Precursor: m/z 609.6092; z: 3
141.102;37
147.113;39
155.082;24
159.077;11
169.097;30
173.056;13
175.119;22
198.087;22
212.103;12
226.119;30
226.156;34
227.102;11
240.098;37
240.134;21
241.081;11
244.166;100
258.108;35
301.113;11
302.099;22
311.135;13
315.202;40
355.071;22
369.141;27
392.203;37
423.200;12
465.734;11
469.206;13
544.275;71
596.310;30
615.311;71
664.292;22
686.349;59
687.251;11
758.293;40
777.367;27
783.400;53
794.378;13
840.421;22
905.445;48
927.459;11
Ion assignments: 147.113 y1+, 244.166 y2+, 315.202 y3+, 544.275 y6+, 615.311 y7+, 686.349 y8+, 783.400 y9+, 392.203 y9++, 840.421 y10+, 927.459 y11+, 173.056 b2+, 302.099 b3+, 687.251 b6+, 758.293 b7+, 226.156 y2-H2O+, 141.102 internal-PA-CO, 155.082 internal-GP, 159.077 internal-AS, 169.097 internal-PA, 226.119 internal-GPA, 240.098 internal-EQ-H2O, 240.134 internal-PAA, 258.108 internal-EQ, 301.113 internal-AGGD, 469.206 internal-PAAGGD
Possible sequences:
  DGEQEQAAASGPAAGGDAPK (confidence 99%)
Precursor error: -1.1 ppm
Matched intensity: 74%
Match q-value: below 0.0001
Protein match: Brain abundant membrane attached signal protein 1 (BASP1, A0A5F5PF14)
Organism: Equus caballus
Measured neutral mass: 1825.806 Da
Order taken from the database: D1-G2, Q4-Q6, G15-D17

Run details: The sample derives from Equus caballus. The proteins underwent trypsin digestion. The experiment used HCD for fragmentation.